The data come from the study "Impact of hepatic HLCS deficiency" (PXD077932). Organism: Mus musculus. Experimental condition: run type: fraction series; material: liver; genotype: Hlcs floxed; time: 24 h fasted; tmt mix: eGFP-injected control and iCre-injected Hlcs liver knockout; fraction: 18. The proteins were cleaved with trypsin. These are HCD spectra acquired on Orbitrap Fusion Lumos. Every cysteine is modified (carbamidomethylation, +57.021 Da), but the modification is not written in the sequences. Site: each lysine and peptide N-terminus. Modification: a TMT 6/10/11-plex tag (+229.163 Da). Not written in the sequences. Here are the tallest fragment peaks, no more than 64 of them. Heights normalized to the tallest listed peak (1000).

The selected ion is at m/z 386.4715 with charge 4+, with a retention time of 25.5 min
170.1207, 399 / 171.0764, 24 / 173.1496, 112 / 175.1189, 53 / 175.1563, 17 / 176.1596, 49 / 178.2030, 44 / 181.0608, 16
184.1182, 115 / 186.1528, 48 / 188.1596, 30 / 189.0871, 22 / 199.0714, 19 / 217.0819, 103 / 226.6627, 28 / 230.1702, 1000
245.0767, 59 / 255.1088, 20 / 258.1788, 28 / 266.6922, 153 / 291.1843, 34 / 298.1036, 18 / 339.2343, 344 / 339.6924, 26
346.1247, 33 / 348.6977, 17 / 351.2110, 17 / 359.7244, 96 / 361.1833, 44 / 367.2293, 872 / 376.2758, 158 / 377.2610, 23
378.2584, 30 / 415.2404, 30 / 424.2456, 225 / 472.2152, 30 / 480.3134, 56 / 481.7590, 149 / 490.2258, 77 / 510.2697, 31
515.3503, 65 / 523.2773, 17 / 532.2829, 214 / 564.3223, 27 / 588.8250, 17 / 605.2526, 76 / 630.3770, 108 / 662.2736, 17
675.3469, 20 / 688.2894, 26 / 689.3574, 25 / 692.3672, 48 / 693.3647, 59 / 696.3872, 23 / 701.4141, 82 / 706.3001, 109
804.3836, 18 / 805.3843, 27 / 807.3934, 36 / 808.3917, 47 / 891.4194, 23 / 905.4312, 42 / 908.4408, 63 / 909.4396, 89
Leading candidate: HITDEADRK
Assignment confidence: confident, 99%
Mods: only the fixed ones
Molecular formula: C60[13C]8H113N17[15N]2O21
Calculated mass: 1541.8567 Da
Matched intensity: 69%
Bonds covered: 7 of 8
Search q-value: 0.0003
Protein: Tropomyosin alpha-4 chain (Tpm4, Q6IRU2)
Residues: 117-125
Species: Mus musculus
Identified fragments:
m/z 376.2758: y1
m/z 266.6922: y2^2+
m/z 359.7244: y4^2+
m/z 424.2456: y5^2+
m/z 481.7590: y6^2+
m/z 532.2829: y7^2+
m/z 588.8250: y8^2+
m/z 367.2293: b1
m/z 184.1182: b1^2+
m/z 480.3134: b2
m/z 291.1843: b3^2+
m/z 696.3872: b4
m/z 348.6977: b4^2+
m/z 515.3503: y2-NH3
m/z 258.1788: y2-NH3^2+
m/z 630.3770: y3-NH3
m/z 701.4141: y4-NH3
m/z 351.2110: y4-NH3^2+
m/z 415.2404: y5-H2O^2+
m/z 523.2773: y7-H2O^2+
m/z 339.6924: b4-H2O^2+
m/z 339.2343: a1
m/z 189.0871: internal-TD-CO
m/z 199.0714: internal-TD-H2O
m/z 217.0819: internal-TD
m/z 245.0767: internal-DE
m/z 346.1247: internal-TDE
m/z 472.2152: internal-EADR
m/z 230.1702: tag ion